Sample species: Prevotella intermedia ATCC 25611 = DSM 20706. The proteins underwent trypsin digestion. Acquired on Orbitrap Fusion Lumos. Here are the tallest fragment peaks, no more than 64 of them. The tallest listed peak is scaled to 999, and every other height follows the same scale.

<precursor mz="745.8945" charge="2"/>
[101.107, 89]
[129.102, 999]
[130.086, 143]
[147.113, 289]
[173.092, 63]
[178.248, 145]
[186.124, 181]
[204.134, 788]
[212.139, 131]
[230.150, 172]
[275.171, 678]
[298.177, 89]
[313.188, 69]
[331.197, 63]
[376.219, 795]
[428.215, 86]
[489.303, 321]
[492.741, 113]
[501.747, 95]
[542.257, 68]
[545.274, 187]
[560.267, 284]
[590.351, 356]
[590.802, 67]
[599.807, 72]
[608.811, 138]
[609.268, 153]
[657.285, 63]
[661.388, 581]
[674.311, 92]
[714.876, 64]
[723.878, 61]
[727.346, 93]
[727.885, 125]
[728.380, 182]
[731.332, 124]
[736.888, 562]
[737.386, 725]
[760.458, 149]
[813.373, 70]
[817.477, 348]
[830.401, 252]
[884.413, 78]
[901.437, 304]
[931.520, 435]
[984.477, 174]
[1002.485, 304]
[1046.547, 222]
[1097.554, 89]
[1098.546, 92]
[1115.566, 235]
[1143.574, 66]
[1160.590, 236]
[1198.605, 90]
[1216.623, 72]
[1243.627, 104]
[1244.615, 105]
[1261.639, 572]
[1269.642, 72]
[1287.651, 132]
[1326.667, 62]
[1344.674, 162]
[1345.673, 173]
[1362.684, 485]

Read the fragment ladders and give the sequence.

Neutral precursor mass: 1489.774 Da, from m/z 745.8945 at charge 2+.

Take water plus a proton (19.018) as the start and read the y series from the C-terminus:
y1 147.113: +128.095 = K
y2 204.134: +57.021 = G
y3 275.171: +71.037 = A
y4 376.219: +101.048 = T
y5 489.303: +113.084 = L/I
y6 590.351: +101.048 = T
y7 661.388: +71.037 = A
y8 760.458: +99.070 = V
y9 817.477: +57.019 = G
y10 931.520: +114.043 = N
y11 1046.547: +115.027 = D
y12 1160.590: +114.043 = N
y13 1261.639: +101.049 = T
y14 1362.684: +101.045 = T
From the last y ion to the intact peptide (MH+): 128.10 = K

From a start of one proton (1.007), the b ions read from the N-terminal end:
b2 230.150: +229.143 = maybe K + T; order not shown
b3 331.197: +101.047 = T
b5 560.267: +229.070 = maybe D + N; order not shown
b6 674.311: +114.044 = N
b7 731.332: +57.021 = G
b8 830.401: +99.069 = V
b9 901.437: +71.036 = A
b10 1002.485: +101.048 = T
b11 1115.566: +113.081 = L/I
b12 1216.623: +101.057 = T
b13 1287.651: +71.028 = A
b14 1344.674: +57.023 = G
MH+ less water exceeds the last b ion by 128.10, corresponding to K

So the match is KTTNDNGVATLTAGK, and its mass works out to 1489.774 Da. Telling L from I takes more than these masses.

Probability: 99%
Peaks accounted for: 129.102: y1-H2O, 376.219: y4, 204.134: y2, 737.386: prec-NH3²⁺, 275.171: y3, 661.388: y7, 1261.639: y13, 736.888: prec-H2O²⁺, 1362.684: y14, 931.520: y10, 590.351: y6, 817.477: y9, 489.303: y5, 901.437: b9, 1002.485: b10, 147.113: y1, 560.267: b5, 830.401: b8, 1160.590: y12, 1115.566: b11, 1046.547: y11, 186.124: y2-H2O, 984.477: b10-H2O, 1345.673: b14+i, 230.150: b2, 1344.674: b14, 760.458: y8, 130.086: y1-NH3, 608.811: b12²⁺, 1287.651: b13, 212.139: b2-H2O, 731.332: b7, 492.741: b10-H2O²⁺, 1244.615: y13-NH3, 1243.627: y13-H2O, 501.747: b10²⁺, 1098.546: b11-NH3, 674.311: b6, 1198.605: b12-H2O, 101.107: a1, 1097.554: b11-H2O, 428.215: b4-NH3, 884.413: b9-NH3, 1269.642: b13-H2O, 1216.623: b12, 599.807: b12-H2O²⁺, 813.373: b8-NH3, 313.188: b3-H2O, 542.257: b5-H2O, 331.197: b3, 173.092: internal-AT, 657.285: b6-NH3, 1326.667: b14-H2O